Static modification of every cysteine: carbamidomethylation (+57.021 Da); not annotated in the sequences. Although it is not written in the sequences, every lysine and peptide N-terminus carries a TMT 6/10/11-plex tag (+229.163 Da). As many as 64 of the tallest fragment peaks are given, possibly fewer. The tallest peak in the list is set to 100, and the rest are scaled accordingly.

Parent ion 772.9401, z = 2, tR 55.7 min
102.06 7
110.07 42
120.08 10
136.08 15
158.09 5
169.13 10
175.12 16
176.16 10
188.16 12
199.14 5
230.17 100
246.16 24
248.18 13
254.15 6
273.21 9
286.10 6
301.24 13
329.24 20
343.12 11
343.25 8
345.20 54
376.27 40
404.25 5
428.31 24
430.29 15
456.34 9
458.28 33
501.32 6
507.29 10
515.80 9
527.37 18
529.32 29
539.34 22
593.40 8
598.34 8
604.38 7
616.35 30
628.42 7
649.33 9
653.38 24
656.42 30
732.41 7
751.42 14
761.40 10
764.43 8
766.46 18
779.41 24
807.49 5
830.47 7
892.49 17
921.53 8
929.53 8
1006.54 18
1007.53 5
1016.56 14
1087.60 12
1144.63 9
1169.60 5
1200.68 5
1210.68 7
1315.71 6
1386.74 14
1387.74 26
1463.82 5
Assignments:
376.27 → y1 +K
539.34 → y2 +Y
653.38 → y3 +N
766.46 → y4 +L
929.53 → y5 +Y
1016.56 → y6 +S
1087.60 → y7 +A
1200.68 → y8 +L
345.20 → b1 +D
458.28 → b2 +L
529.32 → b3 +A
616.35 → b4 +S
779.41 → b5 +Y
892.49 → b6 +L
1006.54 → b7 +N
1169.60 → b8 +Y
598.34 → b4-H2O
761.40 → b5-H2O
430.29 → a2
501.32 → a3
751.42 → a5
764.43 → precursor-NH3²⁺
136.08 → Y immonium
230.17 → cleaved tag
Proposed sequence: DLASYLNYK 0.99
Modified residues: only the fixed ones
Calculated monoisotopic mass: 1543.8652 Da
Bond coverage: 8 of 8
Probably co-isolated: VVVEPVGPVGFKPETFR (3+, m/z 772.46): y1 175.12, b2 428.31, b3 527.37, y5 649.33, b4 656.42, y8 1210.68, y11 1463.82

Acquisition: The origin of the sample is Homo sapiens. Conditions of this sample: strain: A549; material: cells; time: 3 days after transfection; medium: DMEM with 10% fetal calf serum; mixed conditions: siControl and siKMT9alpha knock-down, 4 replicates each. Protease for the digest: trypsin. Spectra were recorded on Q Exactive using HCD fragmentation.